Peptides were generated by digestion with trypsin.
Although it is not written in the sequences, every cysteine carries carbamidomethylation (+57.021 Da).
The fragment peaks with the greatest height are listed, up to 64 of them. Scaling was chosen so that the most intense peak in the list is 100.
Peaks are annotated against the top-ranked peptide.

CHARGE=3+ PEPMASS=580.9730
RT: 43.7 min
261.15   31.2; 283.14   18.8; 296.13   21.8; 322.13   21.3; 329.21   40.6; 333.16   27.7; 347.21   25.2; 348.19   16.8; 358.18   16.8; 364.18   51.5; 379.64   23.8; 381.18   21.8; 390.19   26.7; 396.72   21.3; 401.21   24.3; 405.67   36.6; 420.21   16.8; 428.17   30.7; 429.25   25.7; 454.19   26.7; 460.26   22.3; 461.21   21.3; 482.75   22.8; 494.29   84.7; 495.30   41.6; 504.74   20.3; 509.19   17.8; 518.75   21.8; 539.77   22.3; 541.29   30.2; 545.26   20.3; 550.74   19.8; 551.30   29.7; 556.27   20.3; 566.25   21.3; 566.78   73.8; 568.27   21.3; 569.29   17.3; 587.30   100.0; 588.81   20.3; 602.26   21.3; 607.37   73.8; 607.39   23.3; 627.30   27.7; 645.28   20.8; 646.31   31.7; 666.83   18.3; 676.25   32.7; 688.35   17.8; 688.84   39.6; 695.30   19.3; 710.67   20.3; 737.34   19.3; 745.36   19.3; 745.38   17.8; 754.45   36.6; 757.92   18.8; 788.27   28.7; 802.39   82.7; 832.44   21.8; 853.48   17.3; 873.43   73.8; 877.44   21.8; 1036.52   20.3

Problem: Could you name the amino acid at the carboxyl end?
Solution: Lysine, i.e. K.

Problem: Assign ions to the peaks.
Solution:
| m/z | ion |
|---|---|
| 587.30 | b5 |
| 494.29 | y4 |
| 802.39 | b8 |
| 607.37 | y5 |
| 873.43 | b9 |
| 329.21 | b3 |
| 688.84 | b13-H2O++ |
| 754.45 | y6 |
| 688.35 | b6 |
| 745.38 | b7 |
| 569.29 | b5-H2O |

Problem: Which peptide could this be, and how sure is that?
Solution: TKVEETGGANFIFVTK - secure, 99%

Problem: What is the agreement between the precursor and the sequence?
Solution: Calculated m/z 580.9771 implies an error of -7.0 ppm.

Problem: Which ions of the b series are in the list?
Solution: b3, b5, b6, b7, b8 and b9.

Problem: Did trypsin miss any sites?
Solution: Yes, 1: after K2.

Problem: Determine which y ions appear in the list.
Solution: y4, y5 and y6.